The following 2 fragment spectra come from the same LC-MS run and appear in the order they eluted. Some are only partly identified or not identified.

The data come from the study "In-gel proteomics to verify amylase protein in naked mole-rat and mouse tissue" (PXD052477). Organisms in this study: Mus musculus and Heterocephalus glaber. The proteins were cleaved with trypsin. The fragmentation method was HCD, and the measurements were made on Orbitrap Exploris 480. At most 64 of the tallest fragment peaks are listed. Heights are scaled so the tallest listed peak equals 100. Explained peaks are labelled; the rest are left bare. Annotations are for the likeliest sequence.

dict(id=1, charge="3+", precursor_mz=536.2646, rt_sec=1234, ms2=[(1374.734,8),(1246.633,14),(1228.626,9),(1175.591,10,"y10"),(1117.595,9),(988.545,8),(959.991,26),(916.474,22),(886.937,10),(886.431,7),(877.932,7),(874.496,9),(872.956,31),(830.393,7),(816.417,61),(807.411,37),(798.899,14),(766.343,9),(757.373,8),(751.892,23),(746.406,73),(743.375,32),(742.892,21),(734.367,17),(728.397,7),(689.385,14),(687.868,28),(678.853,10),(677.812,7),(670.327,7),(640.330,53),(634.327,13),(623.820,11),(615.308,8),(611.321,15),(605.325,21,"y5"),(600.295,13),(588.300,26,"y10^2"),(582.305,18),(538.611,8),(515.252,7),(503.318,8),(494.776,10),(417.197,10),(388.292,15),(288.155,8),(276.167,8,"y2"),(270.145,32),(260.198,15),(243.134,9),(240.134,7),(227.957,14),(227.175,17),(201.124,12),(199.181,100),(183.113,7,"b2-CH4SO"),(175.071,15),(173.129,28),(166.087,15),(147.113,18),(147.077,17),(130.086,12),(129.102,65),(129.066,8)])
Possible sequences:
- VM[+15.9949]ANPEDTKSLETR (0.30)

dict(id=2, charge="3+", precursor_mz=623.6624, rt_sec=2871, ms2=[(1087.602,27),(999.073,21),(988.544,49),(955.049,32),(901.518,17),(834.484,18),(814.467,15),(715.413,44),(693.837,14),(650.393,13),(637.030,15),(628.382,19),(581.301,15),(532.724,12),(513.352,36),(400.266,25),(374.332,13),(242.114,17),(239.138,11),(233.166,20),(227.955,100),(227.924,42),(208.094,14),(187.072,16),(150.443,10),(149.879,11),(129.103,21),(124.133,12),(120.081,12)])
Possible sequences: unknown